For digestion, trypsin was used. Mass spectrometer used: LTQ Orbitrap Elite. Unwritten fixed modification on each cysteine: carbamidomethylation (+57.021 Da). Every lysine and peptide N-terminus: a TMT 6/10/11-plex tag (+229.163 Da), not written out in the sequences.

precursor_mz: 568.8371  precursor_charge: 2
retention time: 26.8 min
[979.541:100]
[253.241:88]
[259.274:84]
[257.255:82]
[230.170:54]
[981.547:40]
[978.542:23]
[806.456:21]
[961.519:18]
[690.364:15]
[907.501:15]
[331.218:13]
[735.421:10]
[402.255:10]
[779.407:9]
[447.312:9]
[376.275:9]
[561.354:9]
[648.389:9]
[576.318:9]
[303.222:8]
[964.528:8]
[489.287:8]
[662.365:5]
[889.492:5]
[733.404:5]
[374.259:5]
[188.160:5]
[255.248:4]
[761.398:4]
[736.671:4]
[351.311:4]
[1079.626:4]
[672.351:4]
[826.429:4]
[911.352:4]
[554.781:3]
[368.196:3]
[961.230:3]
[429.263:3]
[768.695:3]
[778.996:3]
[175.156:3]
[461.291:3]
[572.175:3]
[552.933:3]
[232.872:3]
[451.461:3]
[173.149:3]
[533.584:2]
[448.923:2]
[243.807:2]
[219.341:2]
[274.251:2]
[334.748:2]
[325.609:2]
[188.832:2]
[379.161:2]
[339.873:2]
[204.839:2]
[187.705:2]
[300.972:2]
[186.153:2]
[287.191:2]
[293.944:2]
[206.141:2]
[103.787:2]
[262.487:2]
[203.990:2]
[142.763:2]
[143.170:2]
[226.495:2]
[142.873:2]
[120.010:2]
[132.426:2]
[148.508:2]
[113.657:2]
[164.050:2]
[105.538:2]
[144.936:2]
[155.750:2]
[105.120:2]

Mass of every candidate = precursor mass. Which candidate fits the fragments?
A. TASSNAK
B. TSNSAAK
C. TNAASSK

Option A: TASSNAK.

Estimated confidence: very strong, 99%
Labelled peaks: tag ion 230.170, a_1+ 303.222, b_1+ 331.218, a_2+ 374.259, y_1+ 376.275, b_2+ 402.255, y_2+ 447.312, a_3+ 461.291, b_3+ 489.287, y_3+ 561.354, b_4+ 576.318, y_4+ 648.389, a_5+ 662.365, b_5-H2O+ 672.351, b_5+ 690.364, a_6+ 733.404, y_5+ 735.421, b_6+ 761.398, y_6+ 806.456